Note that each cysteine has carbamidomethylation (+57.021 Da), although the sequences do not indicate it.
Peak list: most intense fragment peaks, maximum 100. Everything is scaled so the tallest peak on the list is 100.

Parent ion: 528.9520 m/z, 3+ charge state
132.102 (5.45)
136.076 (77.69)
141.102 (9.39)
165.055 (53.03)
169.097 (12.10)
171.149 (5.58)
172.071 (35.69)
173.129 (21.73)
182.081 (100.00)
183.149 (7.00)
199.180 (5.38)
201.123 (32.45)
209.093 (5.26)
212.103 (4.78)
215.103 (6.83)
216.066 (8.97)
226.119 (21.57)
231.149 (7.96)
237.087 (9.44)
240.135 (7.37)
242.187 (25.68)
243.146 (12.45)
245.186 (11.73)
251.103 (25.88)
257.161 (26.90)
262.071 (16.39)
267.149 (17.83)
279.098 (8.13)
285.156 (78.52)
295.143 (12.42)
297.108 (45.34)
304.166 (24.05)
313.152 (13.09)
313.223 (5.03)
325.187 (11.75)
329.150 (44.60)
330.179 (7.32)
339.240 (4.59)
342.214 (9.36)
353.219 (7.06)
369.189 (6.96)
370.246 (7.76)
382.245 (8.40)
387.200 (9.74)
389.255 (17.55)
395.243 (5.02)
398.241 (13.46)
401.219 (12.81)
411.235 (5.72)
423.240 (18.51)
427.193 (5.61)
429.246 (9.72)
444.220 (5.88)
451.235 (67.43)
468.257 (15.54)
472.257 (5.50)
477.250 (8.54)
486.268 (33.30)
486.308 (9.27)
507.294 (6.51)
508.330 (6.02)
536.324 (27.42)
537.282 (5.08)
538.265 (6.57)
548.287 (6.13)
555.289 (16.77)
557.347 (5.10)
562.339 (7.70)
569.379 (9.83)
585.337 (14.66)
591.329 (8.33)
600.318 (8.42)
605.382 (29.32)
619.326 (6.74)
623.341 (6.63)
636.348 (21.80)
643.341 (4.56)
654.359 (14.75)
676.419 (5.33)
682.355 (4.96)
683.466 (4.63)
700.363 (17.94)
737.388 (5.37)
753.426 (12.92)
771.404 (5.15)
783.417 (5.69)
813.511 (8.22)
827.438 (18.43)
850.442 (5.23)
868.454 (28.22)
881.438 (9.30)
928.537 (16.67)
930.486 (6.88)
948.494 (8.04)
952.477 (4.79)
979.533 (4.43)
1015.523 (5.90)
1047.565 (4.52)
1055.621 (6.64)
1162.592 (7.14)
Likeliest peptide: IKFFPAGSNKVVDY (prob. 99%)
Mods: none
Precursor error: -0.4 ppm
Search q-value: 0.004
Organism: Caenorhabditis elegans
Neutral mass: 1583.834 Da
Peptide ends: one end was not made by the enzyme
Order taken from the database: I1-K2, G7-S8, K10-V12
Peaks accounted for:
  182.081 y1
  136.076 immonium Y
  297.108 y2
  536.324 b4
  242.187 b2
  226.119 int PAG
  423.240 int KFF
  389.255 b3
  555.289 int PAGSNK
  313.152 int PAGS
  387.200 int GSNK
  429.246 int SNKV
  342.214 int NKV
  881.438 y8
  279.098 y2-H2O
  330.179 int SNK
  623.341 y5
  508.330 a4
  427.193 int PAGSN
  737.388 y6
  952.477 y9

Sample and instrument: The sample originates from Caenorhabditis elegans. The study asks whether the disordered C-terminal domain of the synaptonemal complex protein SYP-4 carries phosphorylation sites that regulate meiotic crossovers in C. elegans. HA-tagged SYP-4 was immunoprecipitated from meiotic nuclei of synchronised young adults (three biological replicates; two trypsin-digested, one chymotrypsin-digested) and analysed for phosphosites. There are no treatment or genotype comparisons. Proteins were subjected to digestion with chymotrypsin.